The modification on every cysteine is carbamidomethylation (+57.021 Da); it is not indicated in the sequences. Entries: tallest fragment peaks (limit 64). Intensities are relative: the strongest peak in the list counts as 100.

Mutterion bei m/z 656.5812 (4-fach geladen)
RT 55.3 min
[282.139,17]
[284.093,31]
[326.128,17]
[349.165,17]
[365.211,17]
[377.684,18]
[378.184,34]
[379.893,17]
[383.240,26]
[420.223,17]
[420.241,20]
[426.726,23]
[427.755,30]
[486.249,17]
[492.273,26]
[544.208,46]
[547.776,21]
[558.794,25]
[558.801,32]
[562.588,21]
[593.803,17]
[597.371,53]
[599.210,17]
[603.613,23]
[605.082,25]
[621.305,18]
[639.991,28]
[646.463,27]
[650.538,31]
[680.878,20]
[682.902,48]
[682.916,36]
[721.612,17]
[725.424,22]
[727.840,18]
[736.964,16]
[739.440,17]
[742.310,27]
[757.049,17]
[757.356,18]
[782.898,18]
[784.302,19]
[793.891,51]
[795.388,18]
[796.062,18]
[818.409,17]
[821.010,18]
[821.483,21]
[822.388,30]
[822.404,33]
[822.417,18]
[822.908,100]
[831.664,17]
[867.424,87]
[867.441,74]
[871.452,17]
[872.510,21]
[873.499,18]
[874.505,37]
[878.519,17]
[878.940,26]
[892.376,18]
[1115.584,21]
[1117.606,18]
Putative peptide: YHDAGLPLIGDDLQDQFGATIVHK - very likely, 90%
Mods: none
Elemental formula: C118H179N31O37
Share of listed intensity explained: 31%
Bond coverage: 10 of 23
Source protein: Myo-inositol-1-phosphate synthase GAPDH-like domain-containing protein (NEF87_000715, A0ABY6HLP1)
Protein's organism: Candidatus Lokiarchaeum
Precursor neutral mass: 2622.296 Da
Residues whose order the peaks leave open: Y1-G5, L6-P7, D11-Q14, D15-Q16, G18-A19, T20-I21, V22-K24
Fragment matches:
[282.139,17] (n/a)
[284.093,31] (n/a)
[326.128,17] (n/a)
[349.165,17] (n/a)
[365.211,17] (n/a)
[377.684,18] (b7++)
[378.184,34] (n/a)
[379.893,17] (n/a)
[383.240,26] (y3)
[420.223,17] (n/a)
[420.241,20] (n/a)
[426.726,23] (n/a)
[427.755,30] (y8-H2O++)
[486.249,17] (n/a)
[492.273,26] (y9-NH3++)
[544.208,46] (b5)
[547.776,21] (n/a)
[558.794,25] (n/a)
[558.801,32] (n/a)
[562.588,21] (n/a)
[593.803,17] (n/a)
[597.371,53] (y5)
[599.210,17] (n/a)
[603.613,23] (n/a)
[605.082,25] (n/a)
[621.305,18] (n/a)
[639.991,28] (n/a)
[646.463,27] (n/a)
[650.538,31] (n/a)
[680.878,20] (n/a)
[682.902,48] (n/a)
[682.916,36] (n/a)
[721.612,17] (n/a)
[725.424,22] (y7)
[727.840,18] (n/a)
[736.964,16] (n/a)
[739.440,17] (n/a)
[742.310,27] (n/a)
[757.049,17] (n/a)
[757.356,18] (n/a)
[782.898,18] (n/a)
[784.302,19] (n/a)
[793.891,51] (y14++)
[795.388,18] (n/a)
[796.062,18] (n/a)
[818.409,17] (n/a)
[821.010,18] (n/a)
[821.483,21] (n/a)
[822.388,30] (n/a)
[822.404,33] (y15++)
[822.417,18] (n/a)
[822.908,100] (n/a)
[831.664,17] (n/a)
[867.424,87] (b16-H2O++)
[867.441,74] (b8)
[871.452,17] (n/a)
[872.510,21] (y8)
[873.499,18] (n/a)
[874.505,37] (n/a)
[878.519,17] (n/a)
[878.940,26] (y16++)
[892.376,18] (n/a)
[1115.584,21] (y10)
[1117.606,18] (n/a)

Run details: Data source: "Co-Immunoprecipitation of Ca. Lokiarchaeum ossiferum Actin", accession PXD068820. The sample derives from Candidatus Lokiarchaeum ossiferum. The peptides come from proteins digested with trypsin. The mass spectrometer used for acquisition was timsTOF HT.